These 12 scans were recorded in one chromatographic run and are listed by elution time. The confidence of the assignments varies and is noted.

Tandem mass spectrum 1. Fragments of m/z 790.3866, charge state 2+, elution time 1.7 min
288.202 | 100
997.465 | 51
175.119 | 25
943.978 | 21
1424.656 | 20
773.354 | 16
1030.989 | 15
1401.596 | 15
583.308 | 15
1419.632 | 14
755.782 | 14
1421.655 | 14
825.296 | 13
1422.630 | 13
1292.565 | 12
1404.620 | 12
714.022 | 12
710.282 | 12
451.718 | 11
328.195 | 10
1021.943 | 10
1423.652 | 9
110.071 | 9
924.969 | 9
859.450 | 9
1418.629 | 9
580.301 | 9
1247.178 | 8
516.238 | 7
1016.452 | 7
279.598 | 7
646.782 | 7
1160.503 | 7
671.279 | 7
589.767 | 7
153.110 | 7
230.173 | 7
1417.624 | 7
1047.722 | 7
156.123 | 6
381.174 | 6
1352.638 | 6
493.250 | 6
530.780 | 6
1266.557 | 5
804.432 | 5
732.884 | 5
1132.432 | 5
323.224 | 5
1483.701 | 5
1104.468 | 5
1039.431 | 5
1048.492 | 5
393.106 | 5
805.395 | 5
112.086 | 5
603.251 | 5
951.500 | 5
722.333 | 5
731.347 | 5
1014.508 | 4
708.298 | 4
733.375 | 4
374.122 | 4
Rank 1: (+304.21)-YDHQAEEDLR (confidence 0.90)
Chemical formula: C61[13C]7H103N17[15N]2O24; Calculated monoisotopic mass: 1578.7599 Da; Bonds covered: 4 of 9; Source protein: Calponin-3 (CNN3, Q15417); Position in protein: 24-33
Fragment matches: 110.071 [H immonium], 112.086 [R-NH3 immonium], 175.119 [y_1], 288.202 [y_2], 451.718 [b_5-NH3²⁺], 516.238 [b_6-NH3²⁺], 583.308 [b_2], 646.782 [b_8²⁺], 997.465 [y_8], 1048.492 [b_6], 1160.503 [b_7-NH3], 1292.565 [b_8]

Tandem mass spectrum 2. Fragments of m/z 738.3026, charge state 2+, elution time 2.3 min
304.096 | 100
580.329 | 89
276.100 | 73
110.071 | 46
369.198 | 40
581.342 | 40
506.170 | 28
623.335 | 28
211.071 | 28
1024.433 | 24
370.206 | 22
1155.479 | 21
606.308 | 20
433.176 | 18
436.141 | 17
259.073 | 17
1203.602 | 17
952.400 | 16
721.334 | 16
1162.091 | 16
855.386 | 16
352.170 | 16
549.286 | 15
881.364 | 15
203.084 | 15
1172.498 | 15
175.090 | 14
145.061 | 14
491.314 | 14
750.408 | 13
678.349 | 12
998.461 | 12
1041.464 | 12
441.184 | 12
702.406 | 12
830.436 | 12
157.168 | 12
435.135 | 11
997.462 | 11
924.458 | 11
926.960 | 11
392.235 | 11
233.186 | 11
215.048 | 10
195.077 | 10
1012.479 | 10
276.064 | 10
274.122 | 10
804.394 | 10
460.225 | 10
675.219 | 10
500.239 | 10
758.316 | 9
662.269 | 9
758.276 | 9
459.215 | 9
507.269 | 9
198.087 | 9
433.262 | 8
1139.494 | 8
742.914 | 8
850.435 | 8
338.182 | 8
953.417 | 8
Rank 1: no confident match

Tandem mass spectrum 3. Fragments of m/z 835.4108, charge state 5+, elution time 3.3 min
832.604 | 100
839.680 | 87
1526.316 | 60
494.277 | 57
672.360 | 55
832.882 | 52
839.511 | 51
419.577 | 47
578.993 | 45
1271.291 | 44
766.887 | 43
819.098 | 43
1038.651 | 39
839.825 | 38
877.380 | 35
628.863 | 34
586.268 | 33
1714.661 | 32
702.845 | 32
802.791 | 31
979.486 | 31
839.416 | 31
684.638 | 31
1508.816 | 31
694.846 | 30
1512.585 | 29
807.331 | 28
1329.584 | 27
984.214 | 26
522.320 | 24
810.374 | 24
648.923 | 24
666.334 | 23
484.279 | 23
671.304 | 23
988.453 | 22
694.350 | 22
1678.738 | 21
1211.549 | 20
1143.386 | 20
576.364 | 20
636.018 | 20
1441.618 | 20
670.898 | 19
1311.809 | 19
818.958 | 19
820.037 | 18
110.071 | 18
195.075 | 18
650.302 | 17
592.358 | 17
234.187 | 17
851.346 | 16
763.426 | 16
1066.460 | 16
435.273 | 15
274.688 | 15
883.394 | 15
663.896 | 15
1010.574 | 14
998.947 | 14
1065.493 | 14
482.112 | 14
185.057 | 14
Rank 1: no confident match

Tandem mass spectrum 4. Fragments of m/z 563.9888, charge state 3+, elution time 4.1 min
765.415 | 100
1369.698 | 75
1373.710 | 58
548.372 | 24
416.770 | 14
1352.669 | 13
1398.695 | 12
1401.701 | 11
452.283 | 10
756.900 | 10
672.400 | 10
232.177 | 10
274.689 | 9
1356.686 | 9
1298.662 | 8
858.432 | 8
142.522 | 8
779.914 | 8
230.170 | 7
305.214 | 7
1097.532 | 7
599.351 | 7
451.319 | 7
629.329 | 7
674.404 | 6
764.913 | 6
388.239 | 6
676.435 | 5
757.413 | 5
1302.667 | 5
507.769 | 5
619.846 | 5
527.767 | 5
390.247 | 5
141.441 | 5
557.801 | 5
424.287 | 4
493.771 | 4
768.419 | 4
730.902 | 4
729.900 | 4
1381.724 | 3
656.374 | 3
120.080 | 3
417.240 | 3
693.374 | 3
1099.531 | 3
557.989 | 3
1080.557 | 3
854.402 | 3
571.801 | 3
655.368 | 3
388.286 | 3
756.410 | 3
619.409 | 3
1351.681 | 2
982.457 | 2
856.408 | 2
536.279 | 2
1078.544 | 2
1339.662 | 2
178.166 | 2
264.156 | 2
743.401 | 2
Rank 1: none found

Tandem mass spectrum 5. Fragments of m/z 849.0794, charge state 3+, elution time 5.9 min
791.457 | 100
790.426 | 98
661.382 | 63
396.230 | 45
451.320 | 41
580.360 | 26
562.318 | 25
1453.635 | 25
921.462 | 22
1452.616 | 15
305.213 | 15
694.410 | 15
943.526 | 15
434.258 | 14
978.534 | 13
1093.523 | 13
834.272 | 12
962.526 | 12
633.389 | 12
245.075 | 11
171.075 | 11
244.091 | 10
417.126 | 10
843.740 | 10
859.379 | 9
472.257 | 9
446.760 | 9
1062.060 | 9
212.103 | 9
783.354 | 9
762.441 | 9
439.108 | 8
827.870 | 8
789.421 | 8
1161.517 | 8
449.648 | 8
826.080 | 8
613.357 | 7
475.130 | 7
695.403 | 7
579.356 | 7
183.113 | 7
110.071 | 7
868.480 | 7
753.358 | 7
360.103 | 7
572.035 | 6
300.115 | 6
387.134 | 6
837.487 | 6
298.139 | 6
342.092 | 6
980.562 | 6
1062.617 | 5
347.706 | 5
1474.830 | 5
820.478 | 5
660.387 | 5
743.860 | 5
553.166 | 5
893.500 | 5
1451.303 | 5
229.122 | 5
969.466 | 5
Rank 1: no confident match

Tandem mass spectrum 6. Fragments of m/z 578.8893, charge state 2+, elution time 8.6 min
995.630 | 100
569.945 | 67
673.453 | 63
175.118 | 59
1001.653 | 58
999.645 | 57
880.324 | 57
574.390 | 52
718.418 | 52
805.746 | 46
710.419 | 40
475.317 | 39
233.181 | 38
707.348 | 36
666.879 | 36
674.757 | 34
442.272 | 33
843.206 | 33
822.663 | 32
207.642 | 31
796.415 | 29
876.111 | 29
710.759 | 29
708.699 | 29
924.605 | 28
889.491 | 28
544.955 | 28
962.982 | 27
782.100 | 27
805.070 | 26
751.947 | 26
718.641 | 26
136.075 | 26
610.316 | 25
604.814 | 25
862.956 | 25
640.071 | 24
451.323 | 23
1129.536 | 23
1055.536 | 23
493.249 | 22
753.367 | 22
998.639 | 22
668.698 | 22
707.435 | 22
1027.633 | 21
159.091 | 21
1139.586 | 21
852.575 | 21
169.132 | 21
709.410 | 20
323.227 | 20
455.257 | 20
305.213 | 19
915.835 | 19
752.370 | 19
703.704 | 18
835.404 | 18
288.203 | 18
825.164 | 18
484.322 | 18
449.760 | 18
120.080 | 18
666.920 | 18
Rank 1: (+304.21)-GLVVPVIR (confidence 0.60)
Fragment matches: 175.118 [y_1], 288.203 [y_2], 305.213 [tag ion], 475.317 [b_2], 484.322 [y_4], 574.390 [b_3], 673.453 [b_4]

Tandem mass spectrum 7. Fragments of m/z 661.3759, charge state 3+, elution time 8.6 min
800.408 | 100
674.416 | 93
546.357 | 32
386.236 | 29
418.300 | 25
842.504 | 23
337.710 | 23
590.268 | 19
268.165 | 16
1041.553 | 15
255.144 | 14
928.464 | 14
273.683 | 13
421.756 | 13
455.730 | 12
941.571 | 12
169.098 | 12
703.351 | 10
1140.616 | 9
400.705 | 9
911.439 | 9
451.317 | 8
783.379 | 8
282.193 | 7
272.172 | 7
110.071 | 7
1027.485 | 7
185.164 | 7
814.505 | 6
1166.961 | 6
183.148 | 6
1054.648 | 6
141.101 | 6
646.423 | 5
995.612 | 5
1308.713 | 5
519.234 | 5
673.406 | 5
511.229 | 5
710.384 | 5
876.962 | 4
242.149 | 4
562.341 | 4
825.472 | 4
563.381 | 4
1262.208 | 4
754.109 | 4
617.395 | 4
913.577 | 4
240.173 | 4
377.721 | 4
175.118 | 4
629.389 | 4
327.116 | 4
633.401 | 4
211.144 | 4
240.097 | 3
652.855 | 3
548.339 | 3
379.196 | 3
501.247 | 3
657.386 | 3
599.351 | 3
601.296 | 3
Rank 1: (+304.21)-LQQPAVLQPLASC(+57.02)PR (confidence 0.99)
Chemical formula: C81[13C]7H149N23[15N]2O24S; Calculated monoisotopic mass: 1981.1104 Da; Bonds covered: 12 of 14; Source protein: Geranylgeranyl transferase type-2 subunit alpha (RABGGTA, Q92696); Position in protein: 520-534
Fragment matches: 141.101 [int. PA-CO], 169.098 [int. PA], 175.118 [y_1], 183.148 [int. PL-CO], 211.144 [int. PL], 242.149 [int. LQ], 255.144 [y_2-NH3], 268.165 [int. PAV], 272.172 [y_2], 400.705 [y_7²⁺], 418.300 [b_1], 455.730 [y_8-H2O²⁺], 519.234 [y_4], 546.357 [b_2], 590.268 [y_5], 646.423 [a_3], 657.386 [b_3-NH3], 674.416 [b_3], 703.351 [y_6], 710.384 [y_13-NH3²⁺], 783.379 [y_7-NH3], 800.408 [y_7], 814.505 [a_5], 825.472 [b_5-NH3], 842.504 [b_5], 911.439 [y_8-NH3], 913.577 [a_6], 928.464 [y_8], 941.571 [b_6], 1041.553 [y_9], 1054.648 [b_7], 1140.616 [y_10], 1308.713 [y_12]

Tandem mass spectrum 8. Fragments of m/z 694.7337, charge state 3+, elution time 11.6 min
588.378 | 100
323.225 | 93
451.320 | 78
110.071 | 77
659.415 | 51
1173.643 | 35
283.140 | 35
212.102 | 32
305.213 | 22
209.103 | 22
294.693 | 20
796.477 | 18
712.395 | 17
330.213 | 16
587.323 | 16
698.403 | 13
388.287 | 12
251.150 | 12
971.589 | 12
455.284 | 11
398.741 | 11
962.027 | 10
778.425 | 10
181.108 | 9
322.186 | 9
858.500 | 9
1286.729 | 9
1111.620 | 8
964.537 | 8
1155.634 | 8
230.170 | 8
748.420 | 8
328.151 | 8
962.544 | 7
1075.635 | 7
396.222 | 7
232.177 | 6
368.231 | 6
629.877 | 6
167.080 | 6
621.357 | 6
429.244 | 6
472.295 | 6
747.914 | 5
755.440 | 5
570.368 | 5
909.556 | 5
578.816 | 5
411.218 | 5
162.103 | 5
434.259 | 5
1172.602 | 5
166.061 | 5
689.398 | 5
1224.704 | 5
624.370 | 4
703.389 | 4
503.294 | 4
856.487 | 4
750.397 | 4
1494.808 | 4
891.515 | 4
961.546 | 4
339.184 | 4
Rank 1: not identified

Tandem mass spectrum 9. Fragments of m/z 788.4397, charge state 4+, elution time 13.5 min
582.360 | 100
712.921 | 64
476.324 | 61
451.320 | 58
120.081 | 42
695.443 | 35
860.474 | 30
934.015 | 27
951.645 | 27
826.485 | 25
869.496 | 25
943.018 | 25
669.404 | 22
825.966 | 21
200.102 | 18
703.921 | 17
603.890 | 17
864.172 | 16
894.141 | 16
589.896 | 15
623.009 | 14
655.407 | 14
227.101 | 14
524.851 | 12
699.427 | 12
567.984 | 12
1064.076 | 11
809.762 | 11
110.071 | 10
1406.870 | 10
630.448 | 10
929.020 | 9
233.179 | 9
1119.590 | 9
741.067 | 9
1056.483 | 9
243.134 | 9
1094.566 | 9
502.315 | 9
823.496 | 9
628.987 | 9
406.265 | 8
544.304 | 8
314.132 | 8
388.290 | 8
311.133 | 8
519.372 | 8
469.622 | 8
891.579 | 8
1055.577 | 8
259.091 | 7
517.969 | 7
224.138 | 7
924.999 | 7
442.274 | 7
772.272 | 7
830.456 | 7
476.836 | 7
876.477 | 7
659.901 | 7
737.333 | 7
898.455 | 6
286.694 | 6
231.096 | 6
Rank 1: (+304.21)-TLK(+304.21)PGTMSPESFLEEAQIMK(+304.21) isolated at M+1 (confidence 0.90)
Chemical formula: C122[13C]21H236N26[15N]6O41S2; Calculated monoisotopic mass: 3148.7334 Da; Bonds covered: 14 of 19
Fragment matches: 120.081 [F immonium], 200.102 [int. AQ], 227.101 [int. PE], 231.096 [int. EE-CO], 243.134 [int. LE], 259.091 [int. EE], 314.132 [int. SPE], 406.265 [b_1], 451.320 [y_1], 476.324 [b_3²⁺], 524.851 [b_4²⁺], 582.360 [y_2], 603.890 [b_6²⁺], 669.404 [b_7²⁺], 695.443 [y_3], 703.921 [b_8-H2O²⁺], 712.921 [b_8²⁺], 823.496 [y_4], 825.966 [b_10²⁺], 860.474 [b_11-H2O²⁺], 869.496 [b_11²⁺], 898.455 [y_13-NH3²⁺], 934.015 [b_12-H2O²⁺], 943.018 [b_12²⁺], 951.645 [b_3], 1055.577 [b_14-NH3²⁺], 1064.076 [b_14²⁺], 1119.590 [b_15-H2O²⁺]

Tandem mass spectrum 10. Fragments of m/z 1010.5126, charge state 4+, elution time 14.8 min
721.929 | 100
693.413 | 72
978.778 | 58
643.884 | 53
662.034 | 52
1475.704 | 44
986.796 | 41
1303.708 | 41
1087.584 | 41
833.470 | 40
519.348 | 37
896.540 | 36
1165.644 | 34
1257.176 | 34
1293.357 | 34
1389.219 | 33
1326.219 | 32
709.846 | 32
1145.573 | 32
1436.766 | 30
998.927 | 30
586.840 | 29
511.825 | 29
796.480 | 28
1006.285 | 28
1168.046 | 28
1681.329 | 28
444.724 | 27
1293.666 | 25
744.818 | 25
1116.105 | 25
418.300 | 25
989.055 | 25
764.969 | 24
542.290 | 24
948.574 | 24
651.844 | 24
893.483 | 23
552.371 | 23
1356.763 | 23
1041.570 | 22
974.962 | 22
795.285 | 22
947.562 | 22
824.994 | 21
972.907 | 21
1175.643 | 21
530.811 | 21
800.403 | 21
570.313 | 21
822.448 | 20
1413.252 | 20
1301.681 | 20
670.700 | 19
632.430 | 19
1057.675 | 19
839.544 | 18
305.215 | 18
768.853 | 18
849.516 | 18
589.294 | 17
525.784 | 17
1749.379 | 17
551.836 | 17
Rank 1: unknown

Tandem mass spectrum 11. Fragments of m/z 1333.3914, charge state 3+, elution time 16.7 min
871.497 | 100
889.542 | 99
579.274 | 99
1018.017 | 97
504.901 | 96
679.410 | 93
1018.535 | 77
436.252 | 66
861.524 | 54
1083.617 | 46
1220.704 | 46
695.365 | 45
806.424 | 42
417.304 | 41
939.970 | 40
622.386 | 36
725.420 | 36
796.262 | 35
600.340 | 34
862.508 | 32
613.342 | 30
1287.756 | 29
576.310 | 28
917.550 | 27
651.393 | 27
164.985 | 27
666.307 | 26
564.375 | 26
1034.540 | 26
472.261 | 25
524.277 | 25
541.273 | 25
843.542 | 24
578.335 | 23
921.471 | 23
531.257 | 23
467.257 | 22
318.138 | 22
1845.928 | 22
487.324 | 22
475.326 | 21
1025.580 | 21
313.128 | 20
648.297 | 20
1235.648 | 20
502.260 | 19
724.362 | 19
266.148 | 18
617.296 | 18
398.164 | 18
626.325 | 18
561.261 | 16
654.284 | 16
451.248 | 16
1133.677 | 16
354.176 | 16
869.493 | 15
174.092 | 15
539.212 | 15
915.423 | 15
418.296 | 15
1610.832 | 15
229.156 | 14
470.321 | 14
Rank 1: (+304.21)-LC(+57.02)PPVPGQALLDLVVSPPAPTDPSFAQFQAEK(+304.21) (confidence 0.60)
Fragment matches: 418.296 [b_1], 578.335 [b_2], 651.393 [y_3], 871.497 [b_5], 1018.017 [y_16²⁺], 1025.580 [b_7]

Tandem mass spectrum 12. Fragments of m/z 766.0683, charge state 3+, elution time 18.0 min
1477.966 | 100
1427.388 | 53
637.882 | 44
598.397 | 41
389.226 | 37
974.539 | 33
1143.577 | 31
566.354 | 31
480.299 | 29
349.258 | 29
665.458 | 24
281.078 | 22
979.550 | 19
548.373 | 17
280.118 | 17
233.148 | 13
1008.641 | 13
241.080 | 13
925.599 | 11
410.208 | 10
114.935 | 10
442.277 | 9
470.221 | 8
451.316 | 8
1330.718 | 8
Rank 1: no reliable match

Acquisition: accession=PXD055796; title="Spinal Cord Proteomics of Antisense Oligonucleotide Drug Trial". Origin (species): Homo sapiens. Conditions of this sample: run type: fraction series; material: spinal cord tissue; extract: high-pH reversed-phase peptide fraction; fraction: 23. enzyme=trypsin. MS2 spectra: HCD, acquired on Orbitrap Astral.